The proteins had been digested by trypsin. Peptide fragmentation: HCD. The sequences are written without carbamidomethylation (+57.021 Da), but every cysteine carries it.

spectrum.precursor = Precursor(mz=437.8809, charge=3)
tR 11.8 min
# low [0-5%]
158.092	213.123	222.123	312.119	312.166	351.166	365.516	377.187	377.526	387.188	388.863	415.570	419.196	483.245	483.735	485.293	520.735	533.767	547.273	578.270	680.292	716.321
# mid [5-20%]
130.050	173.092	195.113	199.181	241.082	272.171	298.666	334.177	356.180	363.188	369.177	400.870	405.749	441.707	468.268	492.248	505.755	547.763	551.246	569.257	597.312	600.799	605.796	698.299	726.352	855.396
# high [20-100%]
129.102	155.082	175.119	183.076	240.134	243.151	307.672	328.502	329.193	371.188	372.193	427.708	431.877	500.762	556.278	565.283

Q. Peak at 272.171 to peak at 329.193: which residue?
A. The residue matching the gap of 57.022 is glycine (G), residue mass 57.021.

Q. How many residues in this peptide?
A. 11 residues long.

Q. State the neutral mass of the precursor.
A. 1310.621 Da, found by subtracting 1.00728 from the m/z and multiplying the difference by 3.

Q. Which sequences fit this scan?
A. [Gln->pyro-Glu]-QAEKEEERGPR, probability 0.99

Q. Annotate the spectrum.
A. a2 at 155.082, y1-NH3 at 158.092, y1 at 175.119, b2 at 183.076, y4++ at 243.151, y2 at 272.171, y5-H2O++ at 298.666, y5++ at 307.672, b3 at 312.119, y3-NH3 at 312.166, y3 at 329.193, y8+++ at 334.177, y6-H2O++ at 363.188, int(EKE-H2O) at 369.177, y6++ at 372.193, int(EKE) at 387.188, y10+++ at 400.870, y7-H2O++ at 427.708, p-H2O+++ at 431.877, y4-NH3 at 468.268, y4 at 485.293, y8-NH3++ at 492.248, y8++ at 500.762, b9++ at 520.735, b5-H2O at 551.246, y9-H2O++ at 556.278, y9++ at 565.283, b5 at 569.257, y5-NH3 at 597.312, y10++ at 600.799, b6-H2O at 680.292, b6 at 698.299, y6-NH3 at 726.352, y7-NH3 at 855.396